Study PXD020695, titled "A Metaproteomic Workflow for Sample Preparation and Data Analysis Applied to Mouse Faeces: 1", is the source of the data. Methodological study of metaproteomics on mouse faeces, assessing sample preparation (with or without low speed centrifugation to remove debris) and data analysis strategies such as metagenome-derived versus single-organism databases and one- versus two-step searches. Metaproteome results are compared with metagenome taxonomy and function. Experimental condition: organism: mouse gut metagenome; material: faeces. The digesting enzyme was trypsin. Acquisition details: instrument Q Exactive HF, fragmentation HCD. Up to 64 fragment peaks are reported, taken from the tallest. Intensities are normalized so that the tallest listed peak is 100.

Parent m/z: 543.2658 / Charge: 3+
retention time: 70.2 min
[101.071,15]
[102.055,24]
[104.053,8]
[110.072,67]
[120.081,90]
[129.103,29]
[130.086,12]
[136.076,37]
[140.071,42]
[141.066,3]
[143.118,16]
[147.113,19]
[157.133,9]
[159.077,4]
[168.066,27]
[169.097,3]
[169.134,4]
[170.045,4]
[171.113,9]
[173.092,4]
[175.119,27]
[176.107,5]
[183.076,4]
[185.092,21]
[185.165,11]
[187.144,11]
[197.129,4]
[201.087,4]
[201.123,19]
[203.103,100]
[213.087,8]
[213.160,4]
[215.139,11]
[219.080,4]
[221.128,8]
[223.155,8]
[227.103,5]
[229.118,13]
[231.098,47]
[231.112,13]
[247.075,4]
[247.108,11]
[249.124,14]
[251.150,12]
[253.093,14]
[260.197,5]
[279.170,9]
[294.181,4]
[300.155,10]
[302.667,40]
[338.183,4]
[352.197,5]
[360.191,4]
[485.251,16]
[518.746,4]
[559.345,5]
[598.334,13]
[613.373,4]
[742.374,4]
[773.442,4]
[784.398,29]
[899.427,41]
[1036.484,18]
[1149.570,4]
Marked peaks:
  175.119 y1
  338.183 y2
  485.251 y3
  598.334 y4
  784.398 y6
  899.427 y7
  1036.484 y8
  518.746 y8(2+)
  1149.570 y9
  231.098 b2
  213.087 b2-H2O
  203.103 a2
  187.144 int(TL-CO)
  197.129 int(TL-H2O)
  215.139 int(TL)
  221.128 int(FT-CO)
  223.155 int(LH-CO)
  231.112 int(FT-H2O)
  249.124 int(FT)
  251.150 int(LH)
  253.093 int(HD)
  300.155 int(GEI)
  352.197 int(TLH)
  102.055 Imm-E
  110.072 Imm-H
  120.081 Imm-F
  136.076 Imm-Y
Leading candidate: TEFTLHDGEIFYR (firm, 99%)
PTMs: none; Molecular formula: C75H106N18O23; Intensity explained: 62%; Cleavages seen: 9 of 12; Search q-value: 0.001; Measured neutral mass: 1626.776 Da; Stretches of unproven order: T1-E2, F3-T4, G8-E9